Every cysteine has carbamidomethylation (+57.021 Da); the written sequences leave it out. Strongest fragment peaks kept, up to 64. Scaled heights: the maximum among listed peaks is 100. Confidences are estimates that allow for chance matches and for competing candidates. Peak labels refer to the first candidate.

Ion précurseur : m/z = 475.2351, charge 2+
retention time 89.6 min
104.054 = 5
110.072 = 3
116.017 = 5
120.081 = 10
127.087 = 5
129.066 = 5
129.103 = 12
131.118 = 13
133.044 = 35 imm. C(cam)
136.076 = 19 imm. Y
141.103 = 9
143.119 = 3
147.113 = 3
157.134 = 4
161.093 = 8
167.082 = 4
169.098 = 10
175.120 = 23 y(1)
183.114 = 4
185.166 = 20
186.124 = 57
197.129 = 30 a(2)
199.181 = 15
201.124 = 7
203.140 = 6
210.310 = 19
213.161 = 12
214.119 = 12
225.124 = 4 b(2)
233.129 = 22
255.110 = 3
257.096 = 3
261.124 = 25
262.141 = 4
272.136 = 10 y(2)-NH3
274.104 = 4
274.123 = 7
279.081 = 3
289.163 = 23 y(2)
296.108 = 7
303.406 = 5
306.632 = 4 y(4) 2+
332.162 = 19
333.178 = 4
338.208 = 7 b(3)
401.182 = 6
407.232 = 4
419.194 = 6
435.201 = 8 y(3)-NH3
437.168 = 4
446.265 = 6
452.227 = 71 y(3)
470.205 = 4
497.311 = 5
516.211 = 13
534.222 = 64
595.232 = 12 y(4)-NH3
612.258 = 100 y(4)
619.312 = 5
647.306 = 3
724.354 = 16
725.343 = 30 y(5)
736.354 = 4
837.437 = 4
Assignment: (pyro)-QILCYNR
Chance of being right: 98%
Alternatives: none in contention
Modified residues: cyclisation to pyroglutamate on the N-terminus
Molecular formula: C41H64N12O12S
Calculated mass: 948.4487 Da
Precursor mass error: +7.3 ppm
Bonds covered: 5 of 6
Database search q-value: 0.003
From protein: Mitochondrial-processing peptidase subunit beta (UQCR-C1, Q9VFF0)
Position in protein: 406-412
Stretches of unproven order: Q1-I2

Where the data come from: This sample is of Drosophila melanogaster origin. Protease used: trypsin. Fragmented using HCD.